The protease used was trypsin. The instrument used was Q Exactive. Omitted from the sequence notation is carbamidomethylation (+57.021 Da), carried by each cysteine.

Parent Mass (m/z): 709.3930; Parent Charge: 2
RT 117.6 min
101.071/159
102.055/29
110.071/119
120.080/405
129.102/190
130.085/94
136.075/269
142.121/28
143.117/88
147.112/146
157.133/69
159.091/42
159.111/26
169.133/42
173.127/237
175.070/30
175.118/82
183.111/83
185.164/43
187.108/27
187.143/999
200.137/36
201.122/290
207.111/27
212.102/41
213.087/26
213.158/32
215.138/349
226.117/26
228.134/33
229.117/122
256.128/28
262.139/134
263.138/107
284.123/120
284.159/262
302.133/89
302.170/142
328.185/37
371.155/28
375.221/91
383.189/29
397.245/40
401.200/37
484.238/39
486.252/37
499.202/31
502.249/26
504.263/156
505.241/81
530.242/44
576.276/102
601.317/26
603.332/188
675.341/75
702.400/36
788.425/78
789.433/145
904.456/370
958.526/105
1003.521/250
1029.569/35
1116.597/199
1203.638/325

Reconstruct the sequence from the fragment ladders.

The neutral mass is 1416.771 Da for the 2+ precursor at m/z 709.3930.

y-ion ladder, read starting at the C-terminus, from H2O plus a proton (19.018):
y1 147.112: +128.094 = K
y2 262.139: +115.027 = D
y3 375.221: +113.082 = L/I
y4 504.263: +129.042 = E
y5 603.332: +99.069 = V
y6 702.400: +99.068 = V
y7 789.433: +87.033 = S
y8 904.456: +115.023 = D
y9 1003.521: +99.065 = V
y11 1203.638: +200.117 = a gap, perhaps L/I + S, or T + V
From the final y ion to the full peptide (MH+): 214.14 = a gap, perhaps L/I + T

b series, reading in from the N-terminus, initial value a proton (1.007):
b2 215.138: +214.131 = a gap, perhaps L/I + T
b3 302.170: +87.032 = S

Given the precursor mass, the b ion at 302.170 and the y ion at 1003.521 break bonds that are 113.10 apart: L/I

The steps fix <gap 214.131>SLVDSVVELDK, where a mass stands for residues that they leave open. Leu and Ile weigh the same, so both are written L.

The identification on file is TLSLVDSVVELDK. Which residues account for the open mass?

TL accounts for the 214.131 gap (calc. 214.132).
Calculated mass 1416.771 Da; observed 1416.771 Da.

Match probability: 0.99
Ion assignments: 102.055 immonium E | 129.102 y1-H2O | 130.085 y1-NH3 | 147.112 y1 | 159.111 internal SV-CO | 173.127 internal LS-CO | 183.111 internal LS-H2O | 185.164 internal LV-CO | 187.108 internal SV | 187.143 a2 | 201.122 internal LS | 213.158 internal LV | 215.138 b2 | 229.117 internal VE | 262.139 y2 | 284.123 internal VDS-H2O | 284.159 b3-H2O | 302.133 internal VDS | 302.170 b3 | 328.185 internal LVD | 375.221 y3 | 397.245 b4-H2O | 401.200 internal VDSV | 486.252 y4-H2O | 504.263 y4 | 603.332 y5 | 702.400 y6 | 789.433 y7 | 904.456 y8 | 1003.521 y9 | 1203.638 y11